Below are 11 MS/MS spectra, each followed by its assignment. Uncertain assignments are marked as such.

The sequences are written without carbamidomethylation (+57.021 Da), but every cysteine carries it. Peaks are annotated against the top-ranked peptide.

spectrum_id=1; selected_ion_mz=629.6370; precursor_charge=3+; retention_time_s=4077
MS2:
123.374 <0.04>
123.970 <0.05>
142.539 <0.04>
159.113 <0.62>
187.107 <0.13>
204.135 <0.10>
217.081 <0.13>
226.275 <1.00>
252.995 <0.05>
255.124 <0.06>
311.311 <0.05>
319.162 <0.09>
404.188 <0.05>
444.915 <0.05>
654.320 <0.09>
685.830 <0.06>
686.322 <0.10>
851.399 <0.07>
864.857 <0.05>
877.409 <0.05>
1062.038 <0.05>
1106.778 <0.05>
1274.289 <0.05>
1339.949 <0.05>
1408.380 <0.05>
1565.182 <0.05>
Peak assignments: none made
Possible identities: unidentified

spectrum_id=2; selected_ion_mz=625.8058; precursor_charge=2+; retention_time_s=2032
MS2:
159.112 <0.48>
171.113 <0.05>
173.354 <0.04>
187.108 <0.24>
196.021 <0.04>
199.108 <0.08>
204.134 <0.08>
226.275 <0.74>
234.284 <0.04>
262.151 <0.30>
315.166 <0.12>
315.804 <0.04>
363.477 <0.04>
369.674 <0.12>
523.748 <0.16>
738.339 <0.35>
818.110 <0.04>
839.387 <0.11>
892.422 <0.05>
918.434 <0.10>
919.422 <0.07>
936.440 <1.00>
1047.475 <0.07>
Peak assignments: none made
Possible identities: no reliable match

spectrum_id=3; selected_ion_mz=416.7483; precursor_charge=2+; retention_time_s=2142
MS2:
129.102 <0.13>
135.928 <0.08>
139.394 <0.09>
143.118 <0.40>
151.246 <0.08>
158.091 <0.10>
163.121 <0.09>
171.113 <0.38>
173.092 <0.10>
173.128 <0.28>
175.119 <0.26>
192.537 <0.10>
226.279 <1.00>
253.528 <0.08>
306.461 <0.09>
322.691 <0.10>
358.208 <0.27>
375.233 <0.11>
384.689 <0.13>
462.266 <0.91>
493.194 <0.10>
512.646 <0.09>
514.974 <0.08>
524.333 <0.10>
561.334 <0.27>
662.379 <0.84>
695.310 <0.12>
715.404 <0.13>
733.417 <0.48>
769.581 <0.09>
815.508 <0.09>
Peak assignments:
- y4, 462.266
- y6, 662.379
- y7, 733.417
- a2, 143.118
- b2, 171.113
- y3-17, 358.208
- y1, 175.119
- y7-18, 715.404
- y3, 375.233
- y1-17, 158.091
- y6-18^2+, 322.691
Possible identities: {"VAISSSLR": "probable, 85%", "something unlisted": "unlikely, 15%"}
Calculated monoisotopic mass: 831.4814 Da; Precursor mass error: +0.8 ppm; Matched intensity: 56%; Order taken from the database: I3-S4, S6-L7

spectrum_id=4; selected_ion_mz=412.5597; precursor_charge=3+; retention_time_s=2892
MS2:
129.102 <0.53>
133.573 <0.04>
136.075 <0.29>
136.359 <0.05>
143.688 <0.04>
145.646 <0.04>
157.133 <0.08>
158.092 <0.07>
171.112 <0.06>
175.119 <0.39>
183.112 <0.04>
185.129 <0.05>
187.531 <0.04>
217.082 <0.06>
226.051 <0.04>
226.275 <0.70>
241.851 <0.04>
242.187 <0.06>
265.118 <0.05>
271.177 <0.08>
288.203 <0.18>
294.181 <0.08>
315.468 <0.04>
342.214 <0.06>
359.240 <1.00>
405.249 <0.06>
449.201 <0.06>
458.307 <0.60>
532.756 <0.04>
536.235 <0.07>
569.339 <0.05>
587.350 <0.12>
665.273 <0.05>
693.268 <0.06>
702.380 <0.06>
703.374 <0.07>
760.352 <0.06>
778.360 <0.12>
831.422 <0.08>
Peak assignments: none made
Possible identities: unassigned

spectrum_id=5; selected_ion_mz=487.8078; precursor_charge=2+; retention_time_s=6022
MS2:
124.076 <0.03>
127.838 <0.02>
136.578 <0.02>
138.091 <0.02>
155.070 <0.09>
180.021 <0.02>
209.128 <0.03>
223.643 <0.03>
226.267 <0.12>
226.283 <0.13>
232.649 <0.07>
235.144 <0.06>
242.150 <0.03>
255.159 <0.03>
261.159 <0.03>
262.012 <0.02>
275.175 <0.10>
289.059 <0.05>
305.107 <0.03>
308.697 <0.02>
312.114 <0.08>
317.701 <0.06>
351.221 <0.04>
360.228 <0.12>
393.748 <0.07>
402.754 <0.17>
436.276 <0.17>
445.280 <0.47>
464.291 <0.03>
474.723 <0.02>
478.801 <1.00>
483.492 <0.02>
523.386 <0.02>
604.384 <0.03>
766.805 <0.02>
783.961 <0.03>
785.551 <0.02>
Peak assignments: none made
Possible identities: no reliable match

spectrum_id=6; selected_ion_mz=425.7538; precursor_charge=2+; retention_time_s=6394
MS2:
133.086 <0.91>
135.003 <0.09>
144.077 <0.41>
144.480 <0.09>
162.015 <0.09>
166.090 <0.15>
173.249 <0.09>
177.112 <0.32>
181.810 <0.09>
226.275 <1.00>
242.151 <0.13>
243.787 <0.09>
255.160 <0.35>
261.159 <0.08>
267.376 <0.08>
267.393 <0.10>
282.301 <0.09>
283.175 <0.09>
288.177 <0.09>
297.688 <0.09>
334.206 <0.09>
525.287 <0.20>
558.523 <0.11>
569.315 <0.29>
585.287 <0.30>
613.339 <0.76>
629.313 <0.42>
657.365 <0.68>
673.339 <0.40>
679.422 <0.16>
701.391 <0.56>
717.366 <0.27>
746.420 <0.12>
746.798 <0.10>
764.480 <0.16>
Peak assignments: none made
Possible identities: no peptide assigned

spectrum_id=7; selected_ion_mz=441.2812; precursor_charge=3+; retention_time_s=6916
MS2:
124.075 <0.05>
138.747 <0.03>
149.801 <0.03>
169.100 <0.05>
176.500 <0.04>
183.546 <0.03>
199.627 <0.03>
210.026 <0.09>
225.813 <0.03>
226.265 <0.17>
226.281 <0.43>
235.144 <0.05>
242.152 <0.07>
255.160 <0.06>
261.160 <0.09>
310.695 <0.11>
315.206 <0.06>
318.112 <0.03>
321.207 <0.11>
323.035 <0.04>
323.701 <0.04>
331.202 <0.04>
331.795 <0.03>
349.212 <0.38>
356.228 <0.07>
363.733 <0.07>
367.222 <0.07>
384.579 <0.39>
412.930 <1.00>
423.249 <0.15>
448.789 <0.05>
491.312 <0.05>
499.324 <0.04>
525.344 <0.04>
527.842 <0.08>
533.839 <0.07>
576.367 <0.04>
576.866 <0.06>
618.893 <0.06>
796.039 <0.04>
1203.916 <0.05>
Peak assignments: none made
Possible identities: unidentified

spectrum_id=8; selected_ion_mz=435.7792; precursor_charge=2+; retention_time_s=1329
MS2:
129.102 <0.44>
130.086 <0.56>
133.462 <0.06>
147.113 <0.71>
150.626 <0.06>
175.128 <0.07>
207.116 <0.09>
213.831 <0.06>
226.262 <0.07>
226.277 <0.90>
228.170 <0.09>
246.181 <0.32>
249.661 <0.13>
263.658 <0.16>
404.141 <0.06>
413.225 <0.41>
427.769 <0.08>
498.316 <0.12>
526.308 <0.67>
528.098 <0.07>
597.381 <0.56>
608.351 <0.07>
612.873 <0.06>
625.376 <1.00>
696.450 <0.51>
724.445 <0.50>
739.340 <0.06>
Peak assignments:
- b5, 625.376
- y1, 147.113
- b4, 526.308
- a5, 597.381
- y1-17, 130.086
- a6, 696.450
- b6, 724.445
- y1-18, 129.102
- b3, 413.225
- y2, 246.181
- b4^2+, 263.658
- a4, 498.316
- y2-18, 228.170
- b5-17, 608.351
Possible identities: {"RQQLVVK": "likely, 65%", "something unlisted": "unlikely, 35%"}

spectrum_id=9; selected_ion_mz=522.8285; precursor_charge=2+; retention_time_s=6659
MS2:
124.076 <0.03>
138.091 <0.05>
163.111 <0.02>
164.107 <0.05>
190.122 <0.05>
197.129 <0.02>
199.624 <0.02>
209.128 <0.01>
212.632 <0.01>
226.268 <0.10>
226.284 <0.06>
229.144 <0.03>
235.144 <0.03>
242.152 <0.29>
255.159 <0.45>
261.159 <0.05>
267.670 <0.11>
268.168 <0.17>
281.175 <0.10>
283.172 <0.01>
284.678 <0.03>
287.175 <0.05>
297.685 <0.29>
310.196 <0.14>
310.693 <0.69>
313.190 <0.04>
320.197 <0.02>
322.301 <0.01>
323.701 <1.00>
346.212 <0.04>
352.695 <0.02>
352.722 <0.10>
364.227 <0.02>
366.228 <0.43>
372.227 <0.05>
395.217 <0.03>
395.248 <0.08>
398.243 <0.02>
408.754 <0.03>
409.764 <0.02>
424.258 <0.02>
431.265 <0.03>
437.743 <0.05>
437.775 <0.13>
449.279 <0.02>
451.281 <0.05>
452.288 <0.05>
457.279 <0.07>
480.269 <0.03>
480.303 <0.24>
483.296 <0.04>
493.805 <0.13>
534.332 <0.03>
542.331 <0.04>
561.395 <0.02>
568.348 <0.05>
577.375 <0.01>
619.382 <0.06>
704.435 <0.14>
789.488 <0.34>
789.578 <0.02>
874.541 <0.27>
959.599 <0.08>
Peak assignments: none made
Possible identities: unknown

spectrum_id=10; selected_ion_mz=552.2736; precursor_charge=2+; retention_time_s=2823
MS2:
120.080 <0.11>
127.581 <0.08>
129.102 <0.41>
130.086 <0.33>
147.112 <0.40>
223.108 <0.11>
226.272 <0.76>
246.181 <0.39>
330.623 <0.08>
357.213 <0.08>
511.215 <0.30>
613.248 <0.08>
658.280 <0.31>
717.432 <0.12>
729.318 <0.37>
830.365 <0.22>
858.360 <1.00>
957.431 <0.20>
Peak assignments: none made
Possible identities: none found

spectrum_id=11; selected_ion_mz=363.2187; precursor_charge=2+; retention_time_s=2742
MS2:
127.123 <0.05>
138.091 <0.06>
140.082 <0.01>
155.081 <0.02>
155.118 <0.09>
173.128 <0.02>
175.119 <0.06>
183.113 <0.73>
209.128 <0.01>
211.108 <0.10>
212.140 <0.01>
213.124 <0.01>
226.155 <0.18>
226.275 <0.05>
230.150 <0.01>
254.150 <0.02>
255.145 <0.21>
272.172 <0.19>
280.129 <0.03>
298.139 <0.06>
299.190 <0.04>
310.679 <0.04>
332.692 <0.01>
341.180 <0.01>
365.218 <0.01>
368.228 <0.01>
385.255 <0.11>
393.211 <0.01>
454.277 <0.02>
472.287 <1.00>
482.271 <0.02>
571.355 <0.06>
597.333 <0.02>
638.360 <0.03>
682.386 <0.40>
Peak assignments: none made
Possible identities: unassigned

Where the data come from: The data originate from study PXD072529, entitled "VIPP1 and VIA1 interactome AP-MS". The study's record names Synechocystis sp. PCC 6803 and Chlamydomonas reinhardtii. The study identifies interaction partners of the chloroplast protein VIA1 and the thylakoid remodelling factor VIPP1, using FLAG and anti-VIPP1 co-immunoprecipitation with mass spectrometry in Chlamydomonas reinhardtii under standard and high light, in wild type and via1 backgrounds, with bead-only or untagged controls. A FLAG IP of a tagged VIA1 ortholog in Synechocystis sp. PCC 6803 tests conservation. Digitonin lysis, anti-VIPP1 (Protein A Dynabeads) or anti-FLAG M2 immunoprecipitation, SDS-PAGE, in-gel reduction, alkylation and trypsin digestion; nano-LC C18 with Orbitrap Exploris 480 FAIMS DDA or Orbitrap Astral DIA. Sample conditions: extract: co-immunoprecipitation eluate, in-gel trypsin digest. Digestion protease: trypsin. The fragmentation method was HCD.